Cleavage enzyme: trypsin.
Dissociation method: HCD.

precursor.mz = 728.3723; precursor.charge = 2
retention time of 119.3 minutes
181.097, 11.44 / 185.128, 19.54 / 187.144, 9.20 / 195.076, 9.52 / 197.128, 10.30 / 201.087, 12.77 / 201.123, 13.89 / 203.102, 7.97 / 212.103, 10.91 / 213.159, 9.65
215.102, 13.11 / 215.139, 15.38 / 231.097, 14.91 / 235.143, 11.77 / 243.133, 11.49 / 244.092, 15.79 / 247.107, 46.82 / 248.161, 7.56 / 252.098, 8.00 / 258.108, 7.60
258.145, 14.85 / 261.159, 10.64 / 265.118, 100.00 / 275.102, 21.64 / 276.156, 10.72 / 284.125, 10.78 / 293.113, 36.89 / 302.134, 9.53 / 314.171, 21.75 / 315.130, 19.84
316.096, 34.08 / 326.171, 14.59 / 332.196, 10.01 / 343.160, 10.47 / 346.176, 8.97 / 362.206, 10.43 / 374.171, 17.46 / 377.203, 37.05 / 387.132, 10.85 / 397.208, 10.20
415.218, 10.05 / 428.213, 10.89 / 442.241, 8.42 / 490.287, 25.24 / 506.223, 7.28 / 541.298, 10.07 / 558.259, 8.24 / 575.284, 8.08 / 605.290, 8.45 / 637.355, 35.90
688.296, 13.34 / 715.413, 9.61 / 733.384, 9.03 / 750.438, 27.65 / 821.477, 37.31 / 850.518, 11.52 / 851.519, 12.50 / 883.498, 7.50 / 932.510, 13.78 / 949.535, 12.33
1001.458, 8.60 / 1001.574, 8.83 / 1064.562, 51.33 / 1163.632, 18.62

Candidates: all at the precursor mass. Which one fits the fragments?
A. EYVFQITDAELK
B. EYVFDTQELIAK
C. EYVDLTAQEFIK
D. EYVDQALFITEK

D (EYVDQALFITEK). How many b and y ions does each candidate match? 3 for A, 3 for B, 4 for C and 10 for D.

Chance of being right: 0.99
Assigned peaks: 276.156 y2, 377.203 y3, 490.287 y4, 637.355 y5, 750.438 y6, 821.477 y7, 949.535 y8, 1064.562 y9, 1163.632 y10, 293.113 b2, 258.145 y2-H2O, 932.510 y8-NH3, 275.102 b2-H2O, 374.171 b3-H2O, 688.296 b6-H2O, 265.118 a2, 185.128 internal AL, 187.144 internal IT-CO, 197.128 internal IT-H2O, 203.102 internal TE-CO, 215.102 internal VD, 215.139 internal IT, 231.097 internal TE, 244.092 internal DQ, 261.159 internal LF, 315.130 internal DQA, 332.196 internal ALF, 343.160 internal VDQ, 362.206 internal FIT, 428.213 internal DQAL, 506.223 internal YVDQ